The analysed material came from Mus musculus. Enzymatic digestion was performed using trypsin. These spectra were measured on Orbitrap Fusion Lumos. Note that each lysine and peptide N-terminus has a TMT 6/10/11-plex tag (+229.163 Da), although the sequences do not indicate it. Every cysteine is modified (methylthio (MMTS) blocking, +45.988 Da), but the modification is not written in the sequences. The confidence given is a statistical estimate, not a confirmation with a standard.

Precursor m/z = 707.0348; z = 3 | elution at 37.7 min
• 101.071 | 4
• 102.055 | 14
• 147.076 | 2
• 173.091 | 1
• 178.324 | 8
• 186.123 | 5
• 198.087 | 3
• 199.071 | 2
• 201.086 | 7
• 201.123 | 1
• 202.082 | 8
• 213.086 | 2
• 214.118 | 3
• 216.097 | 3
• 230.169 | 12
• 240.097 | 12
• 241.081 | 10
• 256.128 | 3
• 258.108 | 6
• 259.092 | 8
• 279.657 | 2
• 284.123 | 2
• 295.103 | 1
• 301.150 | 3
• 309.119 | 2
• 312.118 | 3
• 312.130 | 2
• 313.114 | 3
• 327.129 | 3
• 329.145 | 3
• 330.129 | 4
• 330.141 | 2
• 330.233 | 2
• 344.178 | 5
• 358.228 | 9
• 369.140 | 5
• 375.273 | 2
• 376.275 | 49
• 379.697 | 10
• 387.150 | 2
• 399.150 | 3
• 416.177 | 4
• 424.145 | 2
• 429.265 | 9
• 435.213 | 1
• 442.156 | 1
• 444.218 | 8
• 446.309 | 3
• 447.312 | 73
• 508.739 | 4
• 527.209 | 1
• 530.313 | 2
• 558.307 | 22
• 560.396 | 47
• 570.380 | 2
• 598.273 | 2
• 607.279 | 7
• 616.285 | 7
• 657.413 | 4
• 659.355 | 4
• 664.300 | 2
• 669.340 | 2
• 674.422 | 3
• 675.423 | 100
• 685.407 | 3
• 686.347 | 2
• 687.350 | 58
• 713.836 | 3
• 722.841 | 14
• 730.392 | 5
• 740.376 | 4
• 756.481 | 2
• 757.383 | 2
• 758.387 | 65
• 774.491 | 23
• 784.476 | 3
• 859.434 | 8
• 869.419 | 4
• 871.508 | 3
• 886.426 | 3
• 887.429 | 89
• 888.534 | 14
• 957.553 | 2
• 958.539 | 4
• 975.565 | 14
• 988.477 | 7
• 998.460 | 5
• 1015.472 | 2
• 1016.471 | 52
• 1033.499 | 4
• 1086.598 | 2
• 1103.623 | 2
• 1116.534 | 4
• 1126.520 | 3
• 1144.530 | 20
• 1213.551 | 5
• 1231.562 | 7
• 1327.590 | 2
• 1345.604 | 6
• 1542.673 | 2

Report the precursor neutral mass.
The neutral mass is 2118.083 Da, from (m/z − 1.00728) × 3.

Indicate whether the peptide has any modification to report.
Yes, the peptide carries deamidation on N12.

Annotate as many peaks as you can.
y1 at 376.275 | y2 at 447.312 | y3 at 560.396 | y4 at 675.423 | y5 at 774.491 | y6 at 888.534 | y7 at 975.565 | y8 at 1103.623 | b1 at 358.228 | b2 at 429.265 | b3 at 558.307 | b4 at 687.350 | b5 at 758.387 | b6 at 887.429 | b7 at 1016.471 | b8 at 1144.530 | b9 at 1231.562 | b10 at 1345.604 | y4-H2O at 657.413 | y6-NH3 at 871.508 | y7-H2O at 957.553 | y7-NH3 at 958.539 | y8-NH3 at 1086.598 | b4-H2O at 669.340 | b5-H2O at 740.376 | b6-H2O at 869.419 | b7-H2O at 998.460 | b8-H2O at 1126.520 | b9-H2O at 1213.551 | b10-H2O at 1327.590 | b12-NH3 at 1542.673 | a1 at 330.233 | a3 at 530.313 | a4 at 659.355 | a5 at 730.392 | a6 at 859.434 | a7 at 988.477 | a8 at 1116.534 | int. AE-CO at 173.091 | int. NV-CO at 186.123 | int. QS-H2O at 198.087 | int. AE at 201.086 | int. SN at 202.082 | int. NV at 214.118 | int. QS at 216.097 | int. EQ-H2O at 240.097 | int. EE-H2O at 241.081 | int. EQ at 258.108 | int. EE at 259.092 | int. SNV at 301.150 | int. AEE-H2O at 312.118 | int. QSN-H2O at 312.130 | int. NVN[Deamidated] at 329.145 | int. AEE at 330.129 | int. QSN at 330.141 | int. EEQ-H2O at 369.140 | int. EEQ at 387.150 | int. SNVN[Deamidated] at 416.177 | imm(Q) at 101.071 | imm(E) at 102.055 | whole tag at 230.169

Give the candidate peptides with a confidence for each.
QAEEAEEQSNVN[Deamidated]LAK [99%]

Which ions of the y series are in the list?
y1, y2, y3, y4, y5, y6, y7 and y8.

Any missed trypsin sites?
None present.

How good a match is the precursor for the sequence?
The expected m/z is 707.0355, making the error -1.0 ppm.